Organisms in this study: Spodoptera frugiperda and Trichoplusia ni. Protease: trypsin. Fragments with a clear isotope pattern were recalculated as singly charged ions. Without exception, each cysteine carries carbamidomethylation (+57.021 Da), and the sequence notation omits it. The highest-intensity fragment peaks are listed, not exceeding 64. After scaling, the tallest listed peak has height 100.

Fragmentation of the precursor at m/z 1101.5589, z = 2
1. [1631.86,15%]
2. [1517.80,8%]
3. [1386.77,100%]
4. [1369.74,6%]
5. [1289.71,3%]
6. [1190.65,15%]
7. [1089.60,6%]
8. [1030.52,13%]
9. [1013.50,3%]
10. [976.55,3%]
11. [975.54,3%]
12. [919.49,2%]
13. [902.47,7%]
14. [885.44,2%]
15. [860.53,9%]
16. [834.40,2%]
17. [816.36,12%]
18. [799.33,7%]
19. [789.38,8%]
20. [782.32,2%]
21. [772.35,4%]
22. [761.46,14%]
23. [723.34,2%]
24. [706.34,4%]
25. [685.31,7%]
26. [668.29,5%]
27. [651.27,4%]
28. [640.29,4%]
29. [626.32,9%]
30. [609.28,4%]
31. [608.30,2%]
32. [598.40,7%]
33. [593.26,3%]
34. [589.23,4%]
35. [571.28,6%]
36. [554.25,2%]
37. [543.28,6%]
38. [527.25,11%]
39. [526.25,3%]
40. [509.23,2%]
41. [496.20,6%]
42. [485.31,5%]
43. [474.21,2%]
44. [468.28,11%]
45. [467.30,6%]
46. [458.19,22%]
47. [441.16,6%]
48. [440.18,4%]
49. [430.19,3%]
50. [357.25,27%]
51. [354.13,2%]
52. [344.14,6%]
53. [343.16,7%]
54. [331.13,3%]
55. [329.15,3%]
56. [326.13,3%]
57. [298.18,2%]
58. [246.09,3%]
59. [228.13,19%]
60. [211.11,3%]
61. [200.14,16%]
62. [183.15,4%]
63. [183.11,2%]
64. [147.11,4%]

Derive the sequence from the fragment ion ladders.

Precursor at m/z 1101.5589 and 2+, hence neutral mass 2201.103 Da.

The y series goes from the C-terminus, and its starting value is water plus a proton (19.018):
y1 147.11: +128.09 = K
y3 357.25: +210.14 = a gap consistent with L/I + P
y4 485.31: +128.06 = Q
y5 598.40: +113.09 = L/I
y6 761.46: +163.06 = Y
y7 860.53: +99.07 = V
y8 975.54: +115.01 = D
y9 1089.60: +114.06 = N
y10 1190.65: +101.05 = T
y11 1289.71: +99.06 = V
y12 1386.77: +97.06 = P
y13 1517.80: +131.03 = M
y14 1631.86: +114.06 = N
From the final y ion to the full peptide (MH+): 570.25 = an unresolved gap

Beginning at a proton (1.007), read the b ions from the N-terminus:
b2 228.13: +227.12 = a gap consistent with A + R, or L/I + N, or Q + V
b3 343.16: +115.03 = D
b4 458.19: +115.03 = D
b5 571.28: +113.09 = L/I
b6 685.31: +114.03 = N
b7 816.36: +131.05 = M

Putting the steps together: <227.12>DDLNMPVTNDVYLQ<210.14>K. This is not a full sequence. Read L as L or I.

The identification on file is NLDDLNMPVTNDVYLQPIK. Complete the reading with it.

NL weighs 227.127, for the gap of 227.12.
PI weighs 210.137, for the gap of 210.14.
The peptide's calculated mass is 2201.104 Da.

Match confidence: 99%
Fragment assignments: 147.11 y1+ | 200.14 a2+ | 211.11 b2-NH3+ | 228.13 b2+ | 246.09 int(NM) | 298.18 int(PVT) | 326.13 b3-NH3+ | 329.15 int(NDV) | 331.13 int(TND) | 343.16 b3+ | 344.14 int(LDD) | 357.25 y3+ | 430.19 a4+ | 440.18 b4-H2O+ | 441.16 b4-NH3+ | 458.19 b4+ | 467.30 y4-H2O+ | 468.28 y4-NH3+ | 474.21 int(DLNM) | 485.31 y4+ | 527.25 int(PVTND) | 543.28 a5+ | 554.25 b5-NH3+ | 571.28 b5+ | 598.40 y5+ | 626.32 int(PVTNDV) | 668.29 b6-NH3+ | 685.31 b6+ | 761.46 y6+ | 799.33 b7-NH3+ | 816.36 b7+ | 860.53 y7+ | 975.54 y8+ | 976.55 y8+ isotope | 1089.60 y9+ | 1190.65 y10+ | 1289.71 y11+ | 1369.74 y12-NH3+ | 1386.77 y12+ | 1517.80 y13+ | 1631.86 y14+